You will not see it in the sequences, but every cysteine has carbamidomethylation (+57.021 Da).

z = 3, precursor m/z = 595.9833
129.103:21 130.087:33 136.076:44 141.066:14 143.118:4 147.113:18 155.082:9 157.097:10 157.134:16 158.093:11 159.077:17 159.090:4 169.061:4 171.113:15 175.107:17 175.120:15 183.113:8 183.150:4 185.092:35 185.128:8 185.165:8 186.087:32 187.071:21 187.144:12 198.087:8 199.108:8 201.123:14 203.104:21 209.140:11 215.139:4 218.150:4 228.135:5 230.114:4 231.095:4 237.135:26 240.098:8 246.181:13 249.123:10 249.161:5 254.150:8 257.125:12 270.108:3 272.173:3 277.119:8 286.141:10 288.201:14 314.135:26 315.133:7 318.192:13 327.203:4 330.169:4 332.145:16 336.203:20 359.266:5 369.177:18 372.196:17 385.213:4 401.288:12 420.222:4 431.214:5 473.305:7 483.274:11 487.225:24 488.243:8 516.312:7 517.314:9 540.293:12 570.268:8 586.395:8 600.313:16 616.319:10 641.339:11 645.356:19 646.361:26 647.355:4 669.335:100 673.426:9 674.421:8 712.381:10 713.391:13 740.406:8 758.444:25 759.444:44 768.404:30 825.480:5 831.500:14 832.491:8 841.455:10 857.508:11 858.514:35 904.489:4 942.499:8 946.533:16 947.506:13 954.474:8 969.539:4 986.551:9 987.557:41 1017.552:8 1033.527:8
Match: HVVFGEVADASSLNIVK at M+1 (85%)
Chemical formula: C80H129N21O25
Theoretical neutral mass: 1783.9468 Da
Share of listed intensity explained: 31%
Protein's organism: Verticillium dahliae
Residues the ladder does not order: H1-V2, A10-S11
Interpreted peaks: y1-H2O+ 129.103 | y1-NH3+ 130.087 | y1+ 147.113 | a2+ 209.140 | b2+ 237.135 | y2+ 246.181 | int. GEV 286.141 | b3-H2O+ 318.192 | int. NIV 327.203 | b3+ 336.203 | y3+ 359.266 | b8++ 420.222 | y4+ 473.305 | b4+ 483.274 | b5+ 540.293 | y5+ 586.395 | a6+ 641.339 | b6+ 669.335 | y6+ 673.426 | a7+ 740.406 | b7+ 768.404 | y8+ 831.500 | y9+ 946.533 | b9+ 954.474 | y10+ 1017.552

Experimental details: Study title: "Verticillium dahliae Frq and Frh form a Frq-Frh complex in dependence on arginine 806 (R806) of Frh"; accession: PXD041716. The sample material stems from Verticillium dahliae JR2. Sample details: strain: JR2; material: mycelium; medium: simulated xylem medium (liquid); time: 2 days. Digest: trypsin. Mass spectrometer Q Exactive HF, fragmentation HCD.